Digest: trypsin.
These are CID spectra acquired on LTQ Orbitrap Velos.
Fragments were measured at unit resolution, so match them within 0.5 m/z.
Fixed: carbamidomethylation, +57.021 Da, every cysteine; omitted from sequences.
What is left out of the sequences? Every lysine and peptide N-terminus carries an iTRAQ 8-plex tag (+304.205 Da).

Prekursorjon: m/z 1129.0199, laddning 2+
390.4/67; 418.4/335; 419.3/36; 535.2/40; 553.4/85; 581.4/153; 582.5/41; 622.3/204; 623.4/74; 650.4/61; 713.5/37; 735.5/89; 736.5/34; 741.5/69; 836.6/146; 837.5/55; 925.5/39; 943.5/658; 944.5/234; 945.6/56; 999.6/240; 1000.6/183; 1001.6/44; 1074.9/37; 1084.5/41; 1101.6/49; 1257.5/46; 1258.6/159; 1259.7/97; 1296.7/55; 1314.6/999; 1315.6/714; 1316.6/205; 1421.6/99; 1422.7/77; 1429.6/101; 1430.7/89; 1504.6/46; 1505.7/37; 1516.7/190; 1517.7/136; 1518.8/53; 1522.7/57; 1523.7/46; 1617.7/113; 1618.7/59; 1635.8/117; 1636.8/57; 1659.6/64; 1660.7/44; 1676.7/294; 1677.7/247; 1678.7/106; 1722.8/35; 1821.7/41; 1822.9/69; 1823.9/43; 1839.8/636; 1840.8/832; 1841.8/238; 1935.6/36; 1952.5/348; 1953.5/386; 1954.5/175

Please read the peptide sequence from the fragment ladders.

Neutral precursor mass: 2256.025 Da, from m/z 1129.0199 at charge 2+.

The y series goes from the C-terminus, and its starting value is water plus a proton (19.018):
y? 535.2: +516.2 = an open gap
y? 622.3: +87.1 = S
y? 735.5: +113.2 = L/I
y? 836.6: +101.1 = T
y? 999.6: +163.0 = Y
y? 1257.5: +257.9 = perhaps E + E
y? 1314.6: +57.1 = G
y? 1429.6: +115.0 = D
y? 1516.7: +87.1 = S
y? 1676.7: +160.0 = C(+57.02)
y? 1839.8: +163.1 = Y
Interval from the last y ion to the full peptide (MH+): 417.2 = L/I with the terminal +304.21

b ions: N-terminus first, starting mass one proton (1.007):
b1 418.4: +417.4 = L/I with the terminal +304.21
b2 581.4: +163.0 = Y
b3 741.5: +160.1 = C(+57.02)
b5 943.5: +202.0 = possibly A + M, or D + S, or T + T (order not shown)
b? 1258.6: +315.1 = possibly E + W (order not shown)
b? 1421.6: +163.0 = Y
b? 1522.7: +101.1 = T
b? 1635.8: +113.1 = L/I
b? 1722.8: +87.0 = S
How far from the last b ion to MH+ minus water? 516.2 = an open gap

Sequence with mass gaps: LYCSDG<257.9>YTLS<516.2>. I and L are not distinguished.

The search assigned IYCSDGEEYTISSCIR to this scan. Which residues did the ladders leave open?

EE accounts for the 257.9 gap (calc. 258.085).
SC(cam)IR accounts for the 516.2 gap (calc. 516.248).
The whole peptide comes to 2256.035 Da, against 2256.025 measured.

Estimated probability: 99%
Ions assigned:
ion	m/z
a1	390.4
b1	418.4
b1 iso1	419.3
y4	535.2
a2	553.4
b2	581.4
b2 iso1	582.5
y5	622.3
y5 iso1	623.4
a3	713.5
y6	735.5
y6 iso1	736.5
b3	741.5
y7	836.6
y7 iso1	837.5
b5-H2O	925.5
b5	943.5
b5 iso1	944.5
y8	999.6
a7	1101.6
y10	1257.5
b8	1258.6
b8 iso1	1259.7
y11-H2O	1296.7
y11	1314.6
y11 iso1	1315.6
b9	1421.6
b9 iso1	1422.7
y12	1429.6
y12 iso1	1430.7
b10-H2O	1504.6
b10-H2O iso1	1505.7
y13	1516.7
y13 iso1	1517.7
b10	1522.7
b10 iso1	1523.7
b11-H2O	1617.7
b11-H2O iso1	1618.7
b11	1635.8
b11 iso1	1636.8
y14-NH3	1659.6
y14-NH3 iso1	1660.7
y14	1676.7
y14 iso1	1677.7
b12	1722.8
y15-H2O	1821.7
y15-NH3	1822.9
y15-NH3 iso1	1823.9
y15	1839.8
y15 iso1	1840.8